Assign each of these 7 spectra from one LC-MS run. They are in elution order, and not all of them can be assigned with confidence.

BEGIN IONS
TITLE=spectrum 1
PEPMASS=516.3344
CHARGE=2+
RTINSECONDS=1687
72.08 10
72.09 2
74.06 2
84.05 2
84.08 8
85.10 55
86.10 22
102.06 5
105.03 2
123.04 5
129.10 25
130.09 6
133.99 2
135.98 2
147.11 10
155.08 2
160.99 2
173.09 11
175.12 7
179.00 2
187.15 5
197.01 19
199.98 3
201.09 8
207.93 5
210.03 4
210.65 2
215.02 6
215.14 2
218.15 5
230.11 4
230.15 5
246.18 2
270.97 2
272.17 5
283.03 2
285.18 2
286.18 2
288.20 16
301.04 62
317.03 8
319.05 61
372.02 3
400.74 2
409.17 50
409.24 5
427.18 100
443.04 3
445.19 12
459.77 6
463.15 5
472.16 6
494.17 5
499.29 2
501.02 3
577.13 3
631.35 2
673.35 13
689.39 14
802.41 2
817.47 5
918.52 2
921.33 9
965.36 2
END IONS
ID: none found

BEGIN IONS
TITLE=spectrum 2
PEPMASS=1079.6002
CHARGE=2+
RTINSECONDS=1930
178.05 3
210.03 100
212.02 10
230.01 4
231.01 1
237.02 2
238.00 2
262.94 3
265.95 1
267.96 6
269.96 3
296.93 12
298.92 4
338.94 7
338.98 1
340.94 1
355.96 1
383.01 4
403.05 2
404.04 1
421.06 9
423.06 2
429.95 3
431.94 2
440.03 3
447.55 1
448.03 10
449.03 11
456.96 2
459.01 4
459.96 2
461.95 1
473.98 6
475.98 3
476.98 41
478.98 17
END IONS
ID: no confident match

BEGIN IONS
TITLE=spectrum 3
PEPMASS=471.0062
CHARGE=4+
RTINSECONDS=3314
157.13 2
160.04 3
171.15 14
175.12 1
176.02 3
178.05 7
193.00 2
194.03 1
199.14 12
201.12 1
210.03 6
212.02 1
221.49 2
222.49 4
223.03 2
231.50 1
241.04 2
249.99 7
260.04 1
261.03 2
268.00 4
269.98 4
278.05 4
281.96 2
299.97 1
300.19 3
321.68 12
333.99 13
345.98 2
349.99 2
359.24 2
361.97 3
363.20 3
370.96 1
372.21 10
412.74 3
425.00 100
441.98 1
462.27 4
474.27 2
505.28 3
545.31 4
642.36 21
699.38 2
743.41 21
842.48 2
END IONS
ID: no confident match

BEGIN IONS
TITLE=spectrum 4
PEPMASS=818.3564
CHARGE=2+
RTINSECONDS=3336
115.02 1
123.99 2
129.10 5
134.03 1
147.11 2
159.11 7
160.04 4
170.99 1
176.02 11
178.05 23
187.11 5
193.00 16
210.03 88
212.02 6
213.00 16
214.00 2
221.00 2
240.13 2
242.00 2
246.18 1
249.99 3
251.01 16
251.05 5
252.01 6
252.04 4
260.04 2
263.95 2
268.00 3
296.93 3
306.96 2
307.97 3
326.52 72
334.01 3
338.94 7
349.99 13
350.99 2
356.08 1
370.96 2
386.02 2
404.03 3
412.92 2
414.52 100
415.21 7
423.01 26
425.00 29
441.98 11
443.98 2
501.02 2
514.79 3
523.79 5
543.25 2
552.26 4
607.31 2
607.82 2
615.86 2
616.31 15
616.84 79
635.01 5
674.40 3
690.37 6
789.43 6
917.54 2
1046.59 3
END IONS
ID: no reliable match

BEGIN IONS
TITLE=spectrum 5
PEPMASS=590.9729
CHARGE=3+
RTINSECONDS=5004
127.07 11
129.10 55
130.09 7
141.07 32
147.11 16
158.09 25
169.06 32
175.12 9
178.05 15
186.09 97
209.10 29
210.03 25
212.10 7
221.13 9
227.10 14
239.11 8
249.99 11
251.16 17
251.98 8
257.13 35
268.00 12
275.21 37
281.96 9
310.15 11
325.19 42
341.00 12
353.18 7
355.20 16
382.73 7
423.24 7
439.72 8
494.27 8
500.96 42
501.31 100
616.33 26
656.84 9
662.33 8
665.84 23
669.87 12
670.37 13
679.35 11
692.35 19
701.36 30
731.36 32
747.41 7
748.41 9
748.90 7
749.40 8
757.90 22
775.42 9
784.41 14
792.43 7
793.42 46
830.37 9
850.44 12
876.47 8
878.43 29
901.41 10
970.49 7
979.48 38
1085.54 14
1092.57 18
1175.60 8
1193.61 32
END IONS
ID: no peptide assigned

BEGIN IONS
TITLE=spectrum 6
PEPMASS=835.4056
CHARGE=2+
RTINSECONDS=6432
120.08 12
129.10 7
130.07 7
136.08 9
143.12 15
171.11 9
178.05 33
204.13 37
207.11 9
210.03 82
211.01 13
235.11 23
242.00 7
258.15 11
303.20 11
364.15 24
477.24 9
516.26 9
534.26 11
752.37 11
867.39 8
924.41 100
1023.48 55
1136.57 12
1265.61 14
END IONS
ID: GISFELVGDGNDYVGK [very strong]
Monoisotopic mass: 1668.7995 Da
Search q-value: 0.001
Fragment matches: y9 at 924.41 | y10 at 1023.48 | y2 at 204.13 | int. SFE at 364.15 | int. SF at 235.11 | a2 at 143.12 | y12 at 1265.61 | y11 at 1136.57 | immonium F at 120.08 | y7 at 752.37 | y3 at 303.20 | b5 at 534.26 | b3 at 258.15 | b2 at 171.11 | int. SF-CO at 207.11 | int. ISFE at 477.24 | immonium Y at 136.08 | y8 at 867.39 | y1-H2O at 129.10

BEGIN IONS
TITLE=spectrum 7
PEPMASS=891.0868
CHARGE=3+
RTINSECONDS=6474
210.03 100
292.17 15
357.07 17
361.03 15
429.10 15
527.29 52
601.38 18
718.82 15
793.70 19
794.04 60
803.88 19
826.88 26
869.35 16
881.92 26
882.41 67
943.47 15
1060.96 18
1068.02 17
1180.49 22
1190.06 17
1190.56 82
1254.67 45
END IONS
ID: none found

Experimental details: The digestion used trypsin. Source instrument: Q Exactive.